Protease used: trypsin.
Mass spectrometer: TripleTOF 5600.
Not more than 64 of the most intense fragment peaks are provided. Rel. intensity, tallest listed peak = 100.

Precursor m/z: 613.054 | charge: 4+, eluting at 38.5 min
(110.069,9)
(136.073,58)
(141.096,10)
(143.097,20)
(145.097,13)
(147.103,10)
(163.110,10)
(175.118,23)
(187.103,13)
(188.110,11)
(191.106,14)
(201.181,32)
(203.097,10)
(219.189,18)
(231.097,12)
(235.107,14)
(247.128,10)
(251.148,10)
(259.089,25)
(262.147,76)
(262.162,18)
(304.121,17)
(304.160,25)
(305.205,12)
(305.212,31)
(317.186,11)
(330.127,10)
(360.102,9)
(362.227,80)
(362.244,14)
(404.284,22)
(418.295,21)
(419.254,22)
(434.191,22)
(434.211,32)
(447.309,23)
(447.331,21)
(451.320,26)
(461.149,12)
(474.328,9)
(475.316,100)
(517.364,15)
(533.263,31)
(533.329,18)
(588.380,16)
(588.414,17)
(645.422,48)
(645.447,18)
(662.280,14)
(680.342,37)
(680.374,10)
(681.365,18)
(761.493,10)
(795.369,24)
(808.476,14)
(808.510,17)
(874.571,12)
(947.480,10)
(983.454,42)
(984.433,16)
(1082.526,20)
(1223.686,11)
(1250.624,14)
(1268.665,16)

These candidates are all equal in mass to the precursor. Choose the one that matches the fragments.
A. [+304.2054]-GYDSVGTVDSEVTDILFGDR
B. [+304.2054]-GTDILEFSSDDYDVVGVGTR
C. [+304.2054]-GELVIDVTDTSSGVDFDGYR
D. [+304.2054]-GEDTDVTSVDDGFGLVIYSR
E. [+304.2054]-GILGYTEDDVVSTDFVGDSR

[+304.2054]-GILGYTEDDVVSTDFVGDSR, choice E.

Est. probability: 0.99
Identified fragments: Imm-Y 136.073 | y1 175.118 | internal-TE 231.097 | y2 262.147 | tag ion 305.212 | internal-DDV 330.127 | internal-EDD 360.102 | b1 362.227 | a2 447.331 | internal-TEDD 461.149 | b2 475.316 | y5 533.263 | b4 645.422 | y6 680.342 | y7 795.369 | b5 808.476 | y9 983.454 | y10 1082.526 | b9-18 1250.624